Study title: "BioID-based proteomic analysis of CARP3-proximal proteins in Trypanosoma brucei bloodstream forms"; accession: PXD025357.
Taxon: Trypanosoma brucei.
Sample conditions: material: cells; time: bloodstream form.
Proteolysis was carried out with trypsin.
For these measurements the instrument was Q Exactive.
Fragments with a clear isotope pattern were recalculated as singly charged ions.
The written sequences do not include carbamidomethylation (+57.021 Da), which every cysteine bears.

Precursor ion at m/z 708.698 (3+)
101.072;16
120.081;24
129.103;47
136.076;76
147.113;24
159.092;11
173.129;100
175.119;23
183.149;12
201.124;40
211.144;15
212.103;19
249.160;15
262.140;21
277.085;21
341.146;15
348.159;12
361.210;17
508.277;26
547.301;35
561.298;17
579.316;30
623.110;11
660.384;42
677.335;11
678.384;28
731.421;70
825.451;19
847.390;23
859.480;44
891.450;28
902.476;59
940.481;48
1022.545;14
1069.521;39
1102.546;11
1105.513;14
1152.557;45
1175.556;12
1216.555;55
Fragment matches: 175.119 -> y1, 547.301 -> y4, 660.384 -> y5, 731.421 -> y6, 859.480 -> y7, 1022.545 -> y8, 891.450 -> b7, 1102.546 -> b9, 249.160 -> a2, 341.146 -> int EPN, 101.072 -> imm(Q), 136.076 -> imm(Y), 159.092 -> imm(W)
ID: YLKVEEEPNYQALSWVR (90%)
Theoretical neutral mass: 2123.0688 Da
Matched intensity: 34%
Bonds covered: 7 of 16
Protein: Mu-adaptin 1, putative (Tb07.13M20.120, Q57YC8)
Protein positions: 403-419
Taxon: Trypanosoma brucei